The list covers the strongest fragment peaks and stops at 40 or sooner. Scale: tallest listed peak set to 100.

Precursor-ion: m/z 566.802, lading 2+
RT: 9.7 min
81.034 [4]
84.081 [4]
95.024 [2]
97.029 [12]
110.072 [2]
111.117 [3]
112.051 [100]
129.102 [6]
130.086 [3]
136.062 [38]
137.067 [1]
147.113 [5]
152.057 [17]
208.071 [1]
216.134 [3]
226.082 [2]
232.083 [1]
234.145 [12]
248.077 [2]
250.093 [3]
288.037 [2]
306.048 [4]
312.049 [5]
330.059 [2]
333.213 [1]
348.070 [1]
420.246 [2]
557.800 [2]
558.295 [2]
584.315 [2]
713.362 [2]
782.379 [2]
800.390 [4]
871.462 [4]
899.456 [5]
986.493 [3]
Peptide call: RIANEESVSK
Assignment confidence: confident
Theoretical neutral mass: 1131.5884 Da | Bonds covered: 5 of 9 | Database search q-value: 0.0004 | Source protein: Ribose-phosphate pyrophosphokinase (prs, B8GZV1) | Taxon: Caulobacter vibrioides | Measured neutral mass: 1131.589 Da
Peak identities: 234.145 = y2; 129.102 = y1-H2O; 147.113 = y1; 899.456 = b8; 800.390 = b7; 84.081 = imm. K-NH3; 871.462 = a8; 216.134 = y2-H2O; 130.086 = y1-NH3; 986.493 = b9; 782.379 = b7-H2O; 584.315 = b5; 713.362 = b6; 557.800 = prec-H2O²⁺; 420.246 = y4; 333.213 = y3

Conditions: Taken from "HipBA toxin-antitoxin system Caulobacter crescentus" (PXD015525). The sample is from Caulobacter vibrioides NA1000. The sample: strain: NA1000; material: cells; genotype: wild type; time: exponential phase; medium: PYE; extract: SCX fraction, IMAC phosphopeptide enrichment. Protease used: trypsin. How were the spectra acquired? On Q Exactive, using HCD.